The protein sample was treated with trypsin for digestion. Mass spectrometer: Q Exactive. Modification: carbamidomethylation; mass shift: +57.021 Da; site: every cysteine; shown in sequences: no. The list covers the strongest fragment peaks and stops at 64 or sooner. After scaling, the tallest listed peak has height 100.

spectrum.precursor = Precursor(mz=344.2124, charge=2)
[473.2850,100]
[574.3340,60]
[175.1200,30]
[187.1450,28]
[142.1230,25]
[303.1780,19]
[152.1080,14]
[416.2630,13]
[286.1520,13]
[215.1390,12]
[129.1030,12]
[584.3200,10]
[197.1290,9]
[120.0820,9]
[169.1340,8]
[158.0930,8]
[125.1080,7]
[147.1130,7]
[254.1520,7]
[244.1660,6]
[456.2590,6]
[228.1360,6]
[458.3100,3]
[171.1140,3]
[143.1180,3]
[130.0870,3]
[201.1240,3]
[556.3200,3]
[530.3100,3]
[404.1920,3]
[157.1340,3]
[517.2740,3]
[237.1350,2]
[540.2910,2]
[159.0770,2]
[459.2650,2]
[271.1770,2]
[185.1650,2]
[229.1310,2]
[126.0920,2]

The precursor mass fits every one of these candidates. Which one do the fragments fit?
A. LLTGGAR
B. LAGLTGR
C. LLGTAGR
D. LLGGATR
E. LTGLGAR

E, that is, LTGLGAR. Matching b and y ions: 3 for A, 2 for B, 3 for C, 2 for D and 6 for E.

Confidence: very high
Fragment assignments: 143.1180 -> internal GL-CO, 158.0930 -> y(1)-NH3, 159.0770 -> internal TG, 171.1140 -> internal GL, 175.1200 -> y(1), 187.1450 -> a(2), 197.1290 -> b(2)-H2O, 215.1390 -> b(2), 228.1360 -> internal GLG, 229.1310 -> y(2)-NH3, 244.1660 -> a(3), 254.1520 -> b(3)-H2O, 286.1520 -> y(3)-NH3, 303.1780 -> y(3), 416.2630 -> y(4), 456.2590 -> y(5)-NH3, 473.2850 -> y(5), 556.3200 -> y(6)-H2O, 574.3340 -> y(6)